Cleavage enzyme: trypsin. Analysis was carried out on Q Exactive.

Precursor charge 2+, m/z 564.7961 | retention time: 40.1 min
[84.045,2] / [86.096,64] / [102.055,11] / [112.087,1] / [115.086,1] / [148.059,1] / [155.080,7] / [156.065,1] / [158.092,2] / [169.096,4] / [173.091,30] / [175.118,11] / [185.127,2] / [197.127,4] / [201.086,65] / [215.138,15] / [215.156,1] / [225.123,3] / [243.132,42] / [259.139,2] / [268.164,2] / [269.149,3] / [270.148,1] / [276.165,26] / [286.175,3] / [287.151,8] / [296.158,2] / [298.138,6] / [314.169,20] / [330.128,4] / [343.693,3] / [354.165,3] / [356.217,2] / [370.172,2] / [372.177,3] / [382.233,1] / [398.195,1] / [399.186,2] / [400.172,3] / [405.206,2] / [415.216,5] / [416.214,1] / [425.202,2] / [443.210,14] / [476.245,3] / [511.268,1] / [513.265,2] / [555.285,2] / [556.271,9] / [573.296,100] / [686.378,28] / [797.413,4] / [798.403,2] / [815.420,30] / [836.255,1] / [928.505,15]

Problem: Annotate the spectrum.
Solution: 573.296 (y5) | 201.086 (b2) | 86.096 (L/I immonium) | 243.132 (internal-EI) | 173.091 (a2) | 815.420 (y7) | 686.378 (y6) | 276.165 (y2) | 314.169 (b3) | 928.505 (y8) | 215.138 (internal-EI-CO) | 443.210 (b4) | 175.118 (y1) | 102.055 (E immonium) | 556.271 (y5-NH3) | 287.151 (y5++) | 298.138 (internal-PAE) | 415.216 (a4) | 797.413 (y7-H2O) | 169.096 (internal-PA) | 286.175 (a3) | 476.245 (y4) | 225.123 (internal-EI-H2O) | 354.165 (internal-EIE-H2O) | 372.177 (internal-EIE) | 343.693 (y6++) | 399.186 (internal-PAET) | 356.217 (internal-IEI) | 259.139 (y2-NH3) | 158.092 (y1-NH3) | 296.158 (b3-H2O) | 84.045 (E-H2O immonium) | 405.206 (y3) | 425.202 (b4-H2O) | 555.285 (y5-H2O) | 112.087 (R-NH3 immonium)

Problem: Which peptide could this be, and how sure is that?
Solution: AEIEIPAETR
Est. probability: 99%
Alternative assignments: none close

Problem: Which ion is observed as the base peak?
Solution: The identity of the m/z 573.296 peak is y5: the last 5 residues (PAETR), charge 1+.

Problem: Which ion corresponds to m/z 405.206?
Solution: For m/z 405.206, the assignment is y3: the last 3 residues (ETR), charge 1+.

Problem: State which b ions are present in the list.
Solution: b2, b3 and b4.

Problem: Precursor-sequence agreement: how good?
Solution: The error is -4.1 ppm, given a calculated m/z of 564.7984.